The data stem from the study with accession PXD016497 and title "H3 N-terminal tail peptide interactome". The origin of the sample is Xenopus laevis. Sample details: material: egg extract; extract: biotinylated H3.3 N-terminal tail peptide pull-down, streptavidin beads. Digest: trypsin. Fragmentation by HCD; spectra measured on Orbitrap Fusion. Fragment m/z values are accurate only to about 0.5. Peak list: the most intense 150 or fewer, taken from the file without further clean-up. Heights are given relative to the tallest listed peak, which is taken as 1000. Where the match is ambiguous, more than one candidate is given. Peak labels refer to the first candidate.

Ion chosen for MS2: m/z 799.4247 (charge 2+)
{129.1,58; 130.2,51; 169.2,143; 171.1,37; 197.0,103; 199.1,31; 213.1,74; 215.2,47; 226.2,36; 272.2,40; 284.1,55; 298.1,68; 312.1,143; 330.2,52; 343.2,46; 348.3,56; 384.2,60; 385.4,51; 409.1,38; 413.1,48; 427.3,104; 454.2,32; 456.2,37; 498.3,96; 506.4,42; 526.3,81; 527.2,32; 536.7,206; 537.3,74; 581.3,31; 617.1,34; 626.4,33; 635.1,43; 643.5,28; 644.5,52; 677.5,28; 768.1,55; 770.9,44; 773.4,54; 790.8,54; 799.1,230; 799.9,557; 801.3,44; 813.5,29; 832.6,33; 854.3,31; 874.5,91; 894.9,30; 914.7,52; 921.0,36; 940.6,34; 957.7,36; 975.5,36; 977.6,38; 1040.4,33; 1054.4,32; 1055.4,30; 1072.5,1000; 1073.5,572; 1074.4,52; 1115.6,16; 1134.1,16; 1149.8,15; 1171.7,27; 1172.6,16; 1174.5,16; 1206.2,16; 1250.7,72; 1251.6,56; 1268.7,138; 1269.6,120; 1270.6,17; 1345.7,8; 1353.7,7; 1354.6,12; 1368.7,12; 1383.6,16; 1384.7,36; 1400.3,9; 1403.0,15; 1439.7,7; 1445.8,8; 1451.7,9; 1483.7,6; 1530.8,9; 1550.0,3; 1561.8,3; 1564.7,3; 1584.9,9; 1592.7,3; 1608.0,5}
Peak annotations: 197.0: b2-H2O, 215.2: b2, 272.2: y2, 312.1: b3-H2O, 330.2: b3, 343.2: y3, 409.1: b4-H2O, 427.3: b4, 456.2: y4, 498.3: a5, 526.3: b5, 527.2: b5 M+1, 536.7: y10(2+), 626.4: y6-H2O, 644.5: y6, 773.4: y7, 874.5: y8, 975.5: y9, 1072.5: y10, 1073.5: y10 M+1, 1171.7: y11, 1172.6: y11 M+1, 1250.7: y12-H2O, 1268.7: y12, 1269.6: y12 M+1
Peptide: LTDPVPTTETSIAPR, probability 99%
Modifications: none; Calculated mass: 1596.8359 Da; Error: -0.7 ppm; Explained intensity: 53%; Bond coverage: 11 of 14; Observed mass: 1596.835 Da